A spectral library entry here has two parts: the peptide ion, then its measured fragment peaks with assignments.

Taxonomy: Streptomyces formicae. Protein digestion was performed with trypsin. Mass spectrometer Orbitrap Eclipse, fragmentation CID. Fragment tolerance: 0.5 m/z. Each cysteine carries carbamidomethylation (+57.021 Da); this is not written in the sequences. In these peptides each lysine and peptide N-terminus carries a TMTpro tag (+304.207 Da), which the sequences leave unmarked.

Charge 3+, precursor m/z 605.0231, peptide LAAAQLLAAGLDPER
316.07|1 / 380.20|6 / 401.23|18 <y3> / 401.94|1 / 402.26|2 /
436.06|1 / 436.78|27 <b6++> / 437.31|3 / 471.24|2 <y9++> / 493.31|52 <b7++> /
493.88|12 / 515.90|2 / 516.28|40 <y4> / 517.28|7 <y4 13C> / 527.67|1 /
528.36|9 / 528.86|91 <b8++> / 529.39|19 / 529.90|3 / 531.71|2 /
534.30|1 / 548.65|3 / 560.39|2 <b3> / 563.88|3 / 564.37|100 <b9++> /
564.92|24 / 565.49|1 / 577.41|1 / 587.36|2 / 592.92|48 <b10++> /
593.46|20 / 629.34|18 <y5> / 629.85|1 / 630.28|3 / 631.36|1 /
648.85|3 / 649.41|46 <b11++> / 649.95|18 / 686.40|68 <y6> / 687.33|15 <y6 13C> /
697.79|1 / 707.08|5 <b12++> / 757.39|25 <y7> / 758.32|6 <y7 13C> / 759.46|7 <b5> /
828.41|17 <y8> / 829.26|4 <y8 13C> / 829.69|1 / 872.64|4 <b6> / 936.27|1 /
941.56|3 <y9> / 942.56|2 / 985.62|2 <b7> / 991.50|2
Match probability: 0.99

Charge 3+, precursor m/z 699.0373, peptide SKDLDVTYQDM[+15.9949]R
258.10|8 / 307.12|6 / 322.20|11 <y2> / 341.21|2 / 433.28|2 /
434.37|3 / 435.48|4 / 436.24|4 / 454.20|2 / 470.32|13 <b3++> /
470.77|3 / 526.88|2 / 558.72|2 / 584.36|16 <b5++> / 584.85|6 /
609.35|3 / 624.40|5 / 633.80|3 / 646.30|2 / 653.58|2 /
663.59|5 / 664.01|3 / 664.43|3 / 666.40|2 / 666.95|3 /
668.17|3 / 671.83|6 / 672.90|3 / 676.91|4 / 677.64|100 /
678.03|98 / 678.72|6 / 680.90|8 / 681.48|8 / 684.32|5 /
687.26|2 / 689.93|9 / 743.36|3 / 743.97|6 / 765.98|3 <b8++> /
864.40|3 / 886.93|3 / 887.53|48 <b10++> / 888.08|18 / 928.50|8 <y7> /
936.00|5 / 937.02|2 / 937.49|4 / 937.96|3 / 938.43|4 /
961.65|3 / 967.56|6 / 967.97|7 / 968.49|6 / 969.09|9 /
969.59|10 / 970.11|11 / 970.57|5 / 970.97|5 / 971.45|3 /
1156.58|4 <y9> / 1238.54|3 / 1239.68|2 / 1240.78|2
Match probability: 0.98